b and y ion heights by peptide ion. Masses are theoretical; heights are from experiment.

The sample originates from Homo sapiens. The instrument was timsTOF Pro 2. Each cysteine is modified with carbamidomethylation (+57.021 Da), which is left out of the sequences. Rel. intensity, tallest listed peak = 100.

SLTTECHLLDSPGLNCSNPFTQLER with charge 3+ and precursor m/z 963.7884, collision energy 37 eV
[
302.171 (60) b3
304.162 (65) y2
417.246 (38) y3
445.740 (55) y7^2
502.762 (100) y8^2
532.261 (38) b5
545.304 (42) y4
546.278 (43) y9^2
629.293 (54) b11^2
646.352 (28) y5
683.314 (39) y11^2
706.330 (47) b13^2
762.872 (48) b14^2
793.420 (51) y6
816.894 (27) y14^2
819.893 (4) b15^2
829.351 (25) b7
860.410 (62) y15^2
890.473 (53) y7
899.909 (44) b16^2
942.435 (28) b8
943.425 (50) b17^2
974.465 (35) y17^2
1000.446 (55) b18^2
1004.516 (45) y8
1031.007 (60) y18^2
1055.519 (43) b9
1091.548 (43) y9
1170.546 (17) b10
1173.031 (4) b21^2
1237.060 (37) b22^2
1251.579 (32) y10
1257.578 (23) b11
1365.622 (24) y11
1411.652 (38) b13
]

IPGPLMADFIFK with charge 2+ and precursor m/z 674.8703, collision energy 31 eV
[
211.144 (32) b2
294.181 (100) y2
407.265 (83) y3
609.343 (25) b6
669.361 (26) y5
680.380 (16) b7
795.407 (11) b8
871.438 (16) y7
942.475 (25) b9
1055.559 (79) b10
1138.597 (60) y10
1202.628 (26) b11
1235.649 (26) y11
]

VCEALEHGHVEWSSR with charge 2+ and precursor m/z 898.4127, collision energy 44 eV
[
389.149 (16) b3
460.186 (43) b4
535.262 (48) y4
573.270 (52) b5
664.305 (60) y5
702.313 (31) b6
763.373 (58) y6
839.372 (68) b7
896.393 (20) b8
900.432 (100) y7
957.454 (64) y8
1094.513 (34) y9
1223.555 (36) y10
1336.639 (11) y11
1407.676 (23) y12
]